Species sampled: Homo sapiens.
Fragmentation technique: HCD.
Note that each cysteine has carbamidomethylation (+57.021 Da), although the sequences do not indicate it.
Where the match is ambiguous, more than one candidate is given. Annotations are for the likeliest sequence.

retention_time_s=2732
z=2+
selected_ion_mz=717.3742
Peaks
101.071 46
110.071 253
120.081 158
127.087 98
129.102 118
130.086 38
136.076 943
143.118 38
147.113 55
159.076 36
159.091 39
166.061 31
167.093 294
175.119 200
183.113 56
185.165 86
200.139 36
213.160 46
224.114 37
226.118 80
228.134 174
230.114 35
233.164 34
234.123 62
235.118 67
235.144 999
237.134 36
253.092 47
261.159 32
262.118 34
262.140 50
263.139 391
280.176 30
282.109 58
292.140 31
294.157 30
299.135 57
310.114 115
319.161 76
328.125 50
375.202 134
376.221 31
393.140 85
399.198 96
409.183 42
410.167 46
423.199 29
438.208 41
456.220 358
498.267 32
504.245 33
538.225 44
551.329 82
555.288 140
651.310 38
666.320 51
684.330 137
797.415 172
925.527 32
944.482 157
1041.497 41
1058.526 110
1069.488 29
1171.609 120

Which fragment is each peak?
imm. H	110.071
imm. F	120.081
imm. Y	136.076
internal VL-CO	185.165
internal LN-CO	200.139
internal VL	213.160
internal LN	228.134
internal FL-CO	233.164
internal NF-CO	234.123
a2	235.144
internal VH	237.134
internal HD	253.092
internal FL	261.159
internal NF	262.118
b2	263.139
y3	319.161
internal LNF	375.202
b3	376.221
y4-H2O	438.208
y4	456.220
internal NFLE	504.245
y5	555.288
y6-H2O	666.320
y6	684.330
y7	797.415
y8	944.482
y9-NH3	1041.497
y9	1058.526
y10	1171.609

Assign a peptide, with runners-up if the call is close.
1) YVLNFLEVHDKG (near certain)

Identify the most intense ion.
The identity of the m/z 235.144 peak is a2: the first 2 residues (YV), charge 1+, minus CO.

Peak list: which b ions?
b2 and b3.